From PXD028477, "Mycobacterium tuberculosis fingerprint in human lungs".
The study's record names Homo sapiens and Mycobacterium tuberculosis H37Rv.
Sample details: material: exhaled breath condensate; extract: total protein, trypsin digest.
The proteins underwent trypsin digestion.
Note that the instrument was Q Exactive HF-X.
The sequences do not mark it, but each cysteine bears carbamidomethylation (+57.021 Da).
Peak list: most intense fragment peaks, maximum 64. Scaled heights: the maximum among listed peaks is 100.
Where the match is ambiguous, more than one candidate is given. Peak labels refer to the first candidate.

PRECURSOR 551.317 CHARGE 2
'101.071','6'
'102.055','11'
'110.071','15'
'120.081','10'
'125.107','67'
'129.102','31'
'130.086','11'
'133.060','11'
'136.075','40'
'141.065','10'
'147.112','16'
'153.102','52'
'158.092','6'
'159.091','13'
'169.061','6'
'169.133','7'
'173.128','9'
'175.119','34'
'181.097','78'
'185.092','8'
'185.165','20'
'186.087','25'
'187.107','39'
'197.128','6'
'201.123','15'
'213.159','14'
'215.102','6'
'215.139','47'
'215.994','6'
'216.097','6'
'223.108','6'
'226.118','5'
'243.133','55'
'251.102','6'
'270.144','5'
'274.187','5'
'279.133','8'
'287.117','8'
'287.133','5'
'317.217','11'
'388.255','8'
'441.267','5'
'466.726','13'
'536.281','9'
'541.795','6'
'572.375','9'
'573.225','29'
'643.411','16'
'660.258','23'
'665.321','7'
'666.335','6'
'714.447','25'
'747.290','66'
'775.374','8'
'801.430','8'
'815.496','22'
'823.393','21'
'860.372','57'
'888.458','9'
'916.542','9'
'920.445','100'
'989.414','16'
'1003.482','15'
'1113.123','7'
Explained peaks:
147.11,y1
317.22,y3
388.26,y4
572.38,y6
643.41,y7
714.45,y8
815.50,y9
916.54,y10
186.09,b2
287.13,b3
129.10,y1-H2O
130.09,y1-NH3
169.06,b2-NH3
158.09,a2
Candidate sequences:
  ANTTAAALAGLK | 90%
Mods: none | Molecular formula: C47H84N14O16 | Calculated mass: 1100.6190 Da | Cleavages seen: 8 of 11 | From protein: Probable acetyl-CoA acetyltransferase (fadA4, P9WG69) | Location: 222-233 | Taxon: Mycobacterium tuberculosis | Precursor neutral mass: 1100.619 Da | Order not shown by the fragments: A1-N2, A7-L8, G10-L11